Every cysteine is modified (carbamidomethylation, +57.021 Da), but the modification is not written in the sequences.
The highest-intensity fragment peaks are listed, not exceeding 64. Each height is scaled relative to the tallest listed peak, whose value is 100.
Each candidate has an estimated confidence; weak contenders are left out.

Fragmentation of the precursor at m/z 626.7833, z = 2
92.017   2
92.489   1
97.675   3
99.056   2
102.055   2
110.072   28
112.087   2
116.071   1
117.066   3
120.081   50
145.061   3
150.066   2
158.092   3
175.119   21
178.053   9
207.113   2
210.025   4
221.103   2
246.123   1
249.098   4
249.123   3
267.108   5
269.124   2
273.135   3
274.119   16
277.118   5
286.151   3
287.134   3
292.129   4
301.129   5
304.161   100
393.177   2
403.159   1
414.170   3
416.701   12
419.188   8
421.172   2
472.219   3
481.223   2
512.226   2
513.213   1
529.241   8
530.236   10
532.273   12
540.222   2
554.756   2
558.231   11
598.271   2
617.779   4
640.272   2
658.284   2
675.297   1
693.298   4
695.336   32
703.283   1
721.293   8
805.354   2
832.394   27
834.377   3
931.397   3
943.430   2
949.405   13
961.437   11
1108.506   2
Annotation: 175.119 -> y1 +R; 304.161 -> y2 +E; 419.188 -> y3 +D; 532.273 -> y4 +L; 695.336 -> y5 +Y; 832.394 -> y6 +H; 416.701 -> y6++; 961.437 -> y7 +E; 481.223 -> y7++; 1108.506 -> y8 +F; 554.756 -> y8++; 598.271 -> y9++ +S; 145.061 -> b2 +GS; 292.129 -> b3 +F; 421.172 -> b4 +E; 558.231 -> b5 +H; 721.293 -> b6 +Y; 834.377 -> b7 +L; 949.405 -> b8 +D; 158.092 -> y1-NH3; 286.151 -> y2-H2O; 287.134 -> y2-NH3; 943.430 -> y7-H2O; 472.219 -> y7-H2O++; 274.119 -> b3-H2O; 403.159 -> b4-H2O; 540.222 -> b5-H2O; 703.283 -> b6-H2O; 931.397 -> b8-H2O; 117.066 -> a2; 393.177 -> a4; 530.236 -> a5; 693.298 -> a6; 617.779 -> precursor-H2O++; 249.098 -> EH-H2O internal; 249.123 -> FE-CO internal; 267.108 -> EH internal; 273.135 -> HY-CO internal; 277.118 -> FE internal; 301.129 -> HY internal; 529.241 -> HYLD internal; 102.055 -> Imm-E; 110.072 -> Imm-H; 112.087 -> Imm-R-NH3; 120.081 -> Imm-F
Top hit: GSFEHYLDER, probability 99%
Modifications: none | Calculated monoisotopic mass: 1251.5520 Da | Mass error: +0.0 ppm | Matched intensity: 91% | Bond coverage: 9 of 9 | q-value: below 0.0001 | Protein match: Uncharacterized protein (LtaPh_2005800, A0A640KL05) | Location: 120-129 | Order taken from the database: none

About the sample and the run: Organisms in this study: Leishmania tarentolae and Trypanosoma cruzi cruzi. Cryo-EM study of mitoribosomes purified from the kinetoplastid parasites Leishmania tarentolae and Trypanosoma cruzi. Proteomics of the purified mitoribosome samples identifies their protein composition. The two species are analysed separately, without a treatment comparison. Proteins were subjected to digestion with trypsin. The instrument in this experiment was Q Exactive; ions were fragmented by HCD.